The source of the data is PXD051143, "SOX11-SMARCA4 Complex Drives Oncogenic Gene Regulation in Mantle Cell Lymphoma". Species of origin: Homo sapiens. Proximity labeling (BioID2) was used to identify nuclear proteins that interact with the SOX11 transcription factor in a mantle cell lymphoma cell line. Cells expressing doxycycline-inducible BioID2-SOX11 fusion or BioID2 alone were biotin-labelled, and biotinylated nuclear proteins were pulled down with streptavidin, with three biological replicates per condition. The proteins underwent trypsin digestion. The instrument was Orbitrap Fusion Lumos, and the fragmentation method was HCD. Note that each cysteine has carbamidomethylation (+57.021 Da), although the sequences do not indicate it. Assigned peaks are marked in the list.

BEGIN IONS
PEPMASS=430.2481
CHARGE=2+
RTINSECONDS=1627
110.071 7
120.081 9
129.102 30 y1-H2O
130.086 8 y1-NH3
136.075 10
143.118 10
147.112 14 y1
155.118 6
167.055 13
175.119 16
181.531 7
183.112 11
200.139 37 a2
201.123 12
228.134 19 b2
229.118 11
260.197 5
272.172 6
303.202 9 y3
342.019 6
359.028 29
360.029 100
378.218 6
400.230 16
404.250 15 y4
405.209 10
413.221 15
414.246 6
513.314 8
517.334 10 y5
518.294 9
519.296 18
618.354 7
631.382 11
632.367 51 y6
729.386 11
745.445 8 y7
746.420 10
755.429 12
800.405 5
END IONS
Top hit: NLDITGVK (very strong, 99%)
Formula: C37H66N10O13; Monoisotopic mass: 858.4811 Da; Matched intensity: 33%; Backbone bonds with an ion: 6 of 7; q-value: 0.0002; Source protein: SAFB-like transcription modulator (SLTM, Q9NWH9); Position in protein: 38-45